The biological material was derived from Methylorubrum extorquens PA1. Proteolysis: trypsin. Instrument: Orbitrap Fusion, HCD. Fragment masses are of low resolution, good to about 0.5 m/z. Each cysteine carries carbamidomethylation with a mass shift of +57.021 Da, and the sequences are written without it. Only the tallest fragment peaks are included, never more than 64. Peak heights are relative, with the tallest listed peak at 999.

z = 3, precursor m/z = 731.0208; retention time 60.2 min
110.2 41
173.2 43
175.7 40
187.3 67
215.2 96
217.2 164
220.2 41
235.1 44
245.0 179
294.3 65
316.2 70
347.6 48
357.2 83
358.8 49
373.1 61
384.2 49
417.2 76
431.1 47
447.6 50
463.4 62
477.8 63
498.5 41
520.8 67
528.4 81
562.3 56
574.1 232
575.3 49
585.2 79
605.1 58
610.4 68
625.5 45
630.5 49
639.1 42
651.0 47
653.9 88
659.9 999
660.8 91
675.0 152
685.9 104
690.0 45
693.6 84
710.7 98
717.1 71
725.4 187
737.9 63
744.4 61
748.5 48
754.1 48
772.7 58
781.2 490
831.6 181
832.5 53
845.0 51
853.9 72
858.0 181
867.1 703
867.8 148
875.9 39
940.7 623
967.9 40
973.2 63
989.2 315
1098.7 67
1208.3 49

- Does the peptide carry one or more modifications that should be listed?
  The answer is no.

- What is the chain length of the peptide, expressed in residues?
  Peptide length = 20 residues.

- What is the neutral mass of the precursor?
  2190.041 Da, which is the difference m/z − 1.00728 multiplied by 3.

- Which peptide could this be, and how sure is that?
  LTPFATPDSDERAVIDCGAR, high

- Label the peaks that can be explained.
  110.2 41 unknown
173.2 43 unknown
175.7 40 unknown
187.3 67 unknown
215.2 96 b2
217.2 164 unknown
220.2 41 unknown
235.1 44 unknown
245.0 179 unknown
294.3 65 b3-H2O
316.2 70 unknown
347.6 48 unknown
357.2 83 unknown
358.8 49 unknown
373.1 61 unknown
384.2 49 unknown
417.2 76 unknown
431.1 47 unknown
447.6 50 unknown
463.4 62 y4
477.8 63 unknown
498.5 41 unknown
520.8 67 unknown
528.4 81 unknown
562.3 56 unknown
574.1 232 y10^2
575.3 49 unknown
585.2 79 unknown
605.1 58 unknown
610.4 68 unknown
625.5 45 unknown
630.5 49 unknown
639.1 42 unknown
651.0 47 unknown
653.9 88 y18-H2O^3
659.9 999 y18^3
660.8 91 unknown
675.0 152 y12^2
685.9 104 unknown
690.0 45 unknown
693.6 84 y19^3
710.7 98 unknown
717.1 71 unknown
725.4 187 precursor-H2O^3
737.9 63 unknown
744.4 61 unknown
748.5 48 unknown
754.1 48 unknown
772.7 58 unknown
781.2 490 y14^2
831.6 181 y15^2
832.5 53 unknown
845.0 51 unknown
853.9 72 unknown
858.0 181 y16-H2O^2
867.1 703 y16^2
867.8 148 unknown
875.9 39 unknown
940.7 623 y17^2
967.9 40 unknown
973.2 63 unknown
989.2 315 y18^2
1098.7 67 unknown
1208.3 49 unknown